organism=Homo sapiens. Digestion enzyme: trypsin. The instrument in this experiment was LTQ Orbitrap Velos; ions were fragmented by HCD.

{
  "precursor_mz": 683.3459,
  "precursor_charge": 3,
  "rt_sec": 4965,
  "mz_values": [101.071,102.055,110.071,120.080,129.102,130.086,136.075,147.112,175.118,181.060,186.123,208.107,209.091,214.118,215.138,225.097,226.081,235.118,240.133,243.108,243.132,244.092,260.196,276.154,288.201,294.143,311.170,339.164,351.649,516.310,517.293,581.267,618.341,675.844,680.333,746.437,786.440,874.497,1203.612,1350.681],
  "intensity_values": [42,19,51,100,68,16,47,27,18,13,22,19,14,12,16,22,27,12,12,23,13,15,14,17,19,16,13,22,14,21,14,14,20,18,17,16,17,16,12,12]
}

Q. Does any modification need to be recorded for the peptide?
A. Negative.

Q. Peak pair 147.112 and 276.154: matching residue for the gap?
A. Subtraction gives 129.042, which matches the residue mass of glutamate (E) (129.043).

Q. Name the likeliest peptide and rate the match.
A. QNLENVFDDVQKTLQEK
Probability: 99%

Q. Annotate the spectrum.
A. 101.071 a1, 102.055 imm E, 120.080 imm F, 129.102 y1-18, 130.086 y1-17, 147.112 y1, 186.123 int. NV-28, 214.118 int. NV, 215.138 int. TL, 225.097 b2-18, 226.081 b2-17, 243.108 b2, 243.132 int. LE, 244.092 int. EN, 276.154 y2, 339.164 b3-17, 517.293 y4, 581.267 b5-18, 618.341 y5, 675.844 y11^2, 680.333 b6-18, 746.437 y6, 874.497 y7, 1203.612 y10, 1350.681 y11